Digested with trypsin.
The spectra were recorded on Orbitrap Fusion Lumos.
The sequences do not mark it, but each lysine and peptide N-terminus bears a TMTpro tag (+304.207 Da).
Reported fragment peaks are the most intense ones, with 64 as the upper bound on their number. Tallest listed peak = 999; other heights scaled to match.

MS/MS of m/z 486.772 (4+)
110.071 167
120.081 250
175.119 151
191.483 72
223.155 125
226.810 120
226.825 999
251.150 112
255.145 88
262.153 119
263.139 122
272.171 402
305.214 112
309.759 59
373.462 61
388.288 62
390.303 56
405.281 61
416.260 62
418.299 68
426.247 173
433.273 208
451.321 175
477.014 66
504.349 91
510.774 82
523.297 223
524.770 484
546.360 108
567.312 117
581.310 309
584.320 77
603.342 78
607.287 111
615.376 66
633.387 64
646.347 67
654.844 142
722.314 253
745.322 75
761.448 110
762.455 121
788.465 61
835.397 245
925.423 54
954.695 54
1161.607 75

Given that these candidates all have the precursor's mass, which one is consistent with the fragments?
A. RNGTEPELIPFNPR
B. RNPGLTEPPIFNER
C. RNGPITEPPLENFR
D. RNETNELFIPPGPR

D, that is, RNETNELFIPPGPR.

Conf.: 99%
Assignments: 524.770: b6++, 272.171: y2, 581.310: b7++, 120.081: imm. F, 523.297: y5, 426.247: y4, 175.119: y1, 654.844: b8++, 262.153: y5++, 305.214: tag ion, 255.145: y2-NH3, 1161.607: b7